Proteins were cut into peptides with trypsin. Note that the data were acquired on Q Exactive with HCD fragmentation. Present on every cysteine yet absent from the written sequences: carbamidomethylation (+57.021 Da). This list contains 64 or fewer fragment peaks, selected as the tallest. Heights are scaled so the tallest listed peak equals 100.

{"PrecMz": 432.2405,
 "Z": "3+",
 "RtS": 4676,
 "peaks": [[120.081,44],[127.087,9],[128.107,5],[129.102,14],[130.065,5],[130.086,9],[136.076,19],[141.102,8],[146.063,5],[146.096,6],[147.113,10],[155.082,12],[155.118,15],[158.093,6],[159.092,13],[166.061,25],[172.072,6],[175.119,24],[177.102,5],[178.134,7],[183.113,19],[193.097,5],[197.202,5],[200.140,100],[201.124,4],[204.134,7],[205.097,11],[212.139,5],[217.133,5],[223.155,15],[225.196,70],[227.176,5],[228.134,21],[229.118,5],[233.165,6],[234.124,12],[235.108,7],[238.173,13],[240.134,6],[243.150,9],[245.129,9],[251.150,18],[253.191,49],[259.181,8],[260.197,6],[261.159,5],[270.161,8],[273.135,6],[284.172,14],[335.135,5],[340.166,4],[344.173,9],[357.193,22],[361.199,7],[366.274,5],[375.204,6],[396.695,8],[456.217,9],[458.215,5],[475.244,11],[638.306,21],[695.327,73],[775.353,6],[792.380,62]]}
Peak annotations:
- 127.087: int(PG-28)
- 136.076: Imm-Y
- 155.082: int(PG)
- 158.093: y1-17
- 159.092: Imm-W
- 175.119: y1
- 223.155: int(IH-28)
- 225.196: a2
- 227.176: int(II)
- 251.150: int(IH)
- 253.191: b2
- 335.135: int(GYN)
- 344.173: y2-17
- 361.199: y2
- 366.274: b3
- 396.695: y6(2+)
- 458.215: y3-17
- 475.244: y3
- 638.306: y4
- 695.327: y5
- 775.353: y6-17
- 792.380: y6
Shortlist:
1. (+26.02)-IIIHPGYNWR (85%)
Modified residues: an acetaldehyde adduct on the N-terminus | Monoisotopic mass: 1293.6982 Da | Mass error: +1.1 ppm | Share of listed intensity explained: 47% | Bonds covered: 8 of 9 | Precursor neutral mass: 1293.700 Da | Residues the ladder does not order: I1-I2